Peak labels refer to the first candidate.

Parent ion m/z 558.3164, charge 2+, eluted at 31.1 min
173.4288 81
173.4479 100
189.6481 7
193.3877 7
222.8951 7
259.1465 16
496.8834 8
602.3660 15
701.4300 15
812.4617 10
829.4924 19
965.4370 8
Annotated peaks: 602.3660 [y6], 701.4300 [y7 +V], 829.4924 [y8 +Q], 812.4617 [y8-NH3], 259.1465 [a2]
Candidate sequences:
1. [Acetyl]-MLQVTGVGLR 90%
Molecular formula: C48H86N14O14S
Theoretical neutral mass: 1114.6169 Da
Precursor error: +1.2 ppm
Cleavages seen: 3 of 9
Species: Clostridioides difficile
Precursor neutral mass: 1114.618 Da
Order taken from the database: M1-L2, T5-R10

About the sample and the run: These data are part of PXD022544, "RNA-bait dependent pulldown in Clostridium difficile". Sample source (organism): Clostridioides difficile 630. Bait RNAs coupled to adaptor-biotin streptavidin Dynabeads M-270; lysate applied, washed, eluted with LDS sample buffer; LC-MS/MS on Orbitrap Fusion. Sample conditions: strain: 630; material: cell lysate; extract: RNA-bait pull-down eluate (streptavidin beads). Protein cleavage by trypsin. Instrument = Orbitrap Fusion; fragmentation = HCD.